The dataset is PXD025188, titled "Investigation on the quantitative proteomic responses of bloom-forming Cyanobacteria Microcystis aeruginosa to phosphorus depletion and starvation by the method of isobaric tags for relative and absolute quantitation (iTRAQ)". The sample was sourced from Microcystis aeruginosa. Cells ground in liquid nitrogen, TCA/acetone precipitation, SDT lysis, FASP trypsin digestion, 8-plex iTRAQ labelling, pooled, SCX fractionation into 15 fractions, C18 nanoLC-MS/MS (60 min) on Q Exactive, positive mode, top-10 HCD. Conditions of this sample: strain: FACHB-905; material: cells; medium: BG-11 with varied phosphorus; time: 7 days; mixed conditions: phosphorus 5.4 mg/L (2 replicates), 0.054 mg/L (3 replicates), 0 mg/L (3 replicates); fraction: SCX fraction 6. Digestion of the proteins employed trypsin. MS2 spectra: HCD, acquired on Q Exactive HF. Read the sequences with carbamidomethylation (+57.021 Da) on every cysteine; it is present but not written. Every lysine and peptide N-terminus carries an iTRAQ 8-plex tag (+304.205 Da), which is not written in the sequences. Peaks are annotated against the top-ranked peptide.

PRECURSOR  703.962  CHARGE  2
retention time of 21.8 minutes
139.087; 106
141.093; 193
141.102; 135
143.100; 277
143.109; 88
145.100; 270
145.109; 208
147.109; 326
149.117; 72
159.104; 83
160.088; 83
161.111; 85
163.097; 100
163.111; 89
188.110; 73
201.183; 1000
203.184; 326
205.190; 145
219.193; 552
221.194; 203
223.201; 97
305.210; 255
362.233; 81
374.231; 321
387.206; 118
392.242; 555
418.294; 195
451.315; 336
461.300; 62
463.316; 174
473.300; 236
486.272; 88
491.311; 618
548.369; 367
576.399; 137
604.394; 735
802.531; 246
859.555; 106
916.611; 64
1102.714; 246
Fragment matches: 305.210 intact tag, 392.242 b1, 451.315 y1, 463.316 a2, 473.300 b2-H2O, 491.311 b2, 548.369 y2, 576.399 a3, 604.394 b3, 802.531 b5, 859.555 b6, 916.611 y6
Ranking: {"SVIVVGPK": 0.99}
Intensity explained: 41%
Cleavages seen: 6 of 7
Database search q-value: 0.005
Protein match: DNA-directed RNA polymerase subunit gamma (rpoC1, B0JSN9)
Position in protein: 360-367
Observed mass: 1405.909 Da
Order taken from the database: none